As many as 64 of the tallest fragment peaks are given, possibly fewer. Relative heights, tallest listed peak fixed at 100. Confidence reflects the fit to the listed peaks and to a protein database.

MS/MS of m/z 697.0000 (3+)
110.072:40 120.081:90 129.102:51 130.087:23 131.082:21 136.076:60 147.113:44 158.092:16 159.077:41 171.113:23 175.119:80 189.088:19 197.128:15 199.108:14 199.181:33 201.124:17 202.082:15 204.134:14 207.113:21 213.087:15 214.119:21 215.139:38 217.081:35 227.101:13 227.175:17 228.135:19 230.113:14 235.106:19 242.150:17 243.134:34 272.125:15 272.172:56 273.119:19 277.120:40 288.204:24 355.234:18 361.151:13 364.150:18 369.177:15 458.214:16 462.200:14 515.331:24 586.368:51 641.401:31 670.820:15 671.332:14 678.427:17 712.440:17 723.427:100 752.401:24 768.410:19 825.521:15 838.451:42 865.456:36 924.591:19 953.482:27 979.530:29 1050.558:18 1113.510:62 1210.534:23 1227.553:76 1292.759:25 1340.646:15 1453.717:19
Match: TGNSFELLNC(cam)DDHANILR (99%)
Modified residues: carbamidomethylation on C10
Molecular formula: C87H137N27O31S
Share of listed intensity explained: 56%
Cleavages seen: 13 of 17
Neutral mass: 2087.978 Da
Peak annotations: immonium H at 110.072, immonium F at 120.081, a2 at 131.082, y1-NH3 at 158.092, b2 at 159.077, y1 at 175.119, int. LL-CO at 199.181, int. NS at 202.082, int. SF-CO at 207.113, int. EL-CO at 215.139, int. LL at 227.175, int. LN at 228.135, int. SF at 235.106, int. EL at 243.134, b3 at 273.119, int. FE at 277.120, y2 at 288.204, int. SFE at 364.150, y4 at 515.331, y5 at 586.368, y11^2 at 670.820, y6 at 723.427, y7 at 838.451, y8 at 953.482, y9 at 1113.510, y10-NH3 at 1210.534, y10 at 1227.553, y11 at 1340.646, y12 at 1453.717

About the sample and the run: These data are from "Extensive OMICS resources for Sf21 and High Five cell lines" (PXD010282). The study covers Spodoptera frugiperda and Trichoplusia ni. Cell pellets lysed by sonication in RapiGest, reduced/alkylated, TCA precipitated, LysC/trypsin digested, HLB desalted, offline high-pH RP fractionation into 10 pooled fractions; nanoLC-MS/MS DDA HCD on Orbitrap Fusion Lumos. Sample details: strain: Sf21; material: cells; extract: tryptic peptides, high pH reversed-phase prefractionated; method: MaxQuant Andromeda peak list, HCD FTMS. Digestion: trypsin. Fragment peaks have been charge-reduced to 1+ wherever their charge could be determined.